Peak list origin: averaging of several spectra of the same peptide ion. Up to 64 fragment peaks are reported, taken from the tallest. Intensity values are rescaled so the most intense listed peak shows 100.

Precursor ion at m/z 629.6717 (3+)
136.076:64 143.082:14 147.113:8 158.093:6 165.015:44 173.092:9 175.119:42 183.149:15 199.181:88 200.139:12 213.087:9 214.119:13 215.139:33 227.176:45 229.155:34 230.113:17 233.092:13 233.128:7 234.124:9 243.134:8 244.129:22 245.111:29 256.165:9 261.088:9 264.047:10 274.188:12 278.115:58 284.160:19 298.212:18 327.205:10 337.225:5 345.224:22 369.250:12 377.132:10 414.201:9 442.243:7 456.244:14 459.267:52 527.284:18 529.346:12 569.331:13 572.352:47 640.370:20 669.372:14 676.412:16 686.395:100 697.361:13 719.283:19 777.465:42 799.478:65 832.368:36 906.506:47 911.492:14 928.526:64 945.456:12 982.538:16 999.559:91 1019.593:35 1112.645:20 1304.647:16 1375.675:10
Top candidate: LIAAAEAC[Dioxidation]IAELNLNAVR
Confidence in the match: near certain, 99%
PTMs: dioxidation on C8
Formula: C80H139N23O27S
Bonds covered: 15 of 17
Taxon: Escherichia coli
Residues whose order the peaks leave open: A5-E6
Assigned peaks: y1 = 175.12, y2 = 274.19, y3 = 345.22, y4 = 459.27, y5 = 572.35, y6 = 686.40, y7 = 799.48, y8 = 928.53, y9 = 999.56, y10 = 1112.65, b2 = 227.18, b3 = 298.21, b4 = 369.25, b6 = 569.33, b7 = 640.37, y1-NH3 = 158.09, y4-NH3 = 442.24, y6-NH3 = 669.37, y8-NH3 = 911.49, y9-NH3 = 982.54, a2 = 199.18, internal AA = 143.08, internal AAA = 214.12, internal EL-CO = 215.14, internal EL = 243.13, internal IAA = 256.17, internal IAAA = 327.21

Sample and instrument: Species of origin: Escherichia coli. Fragmentation was carried out by HCD.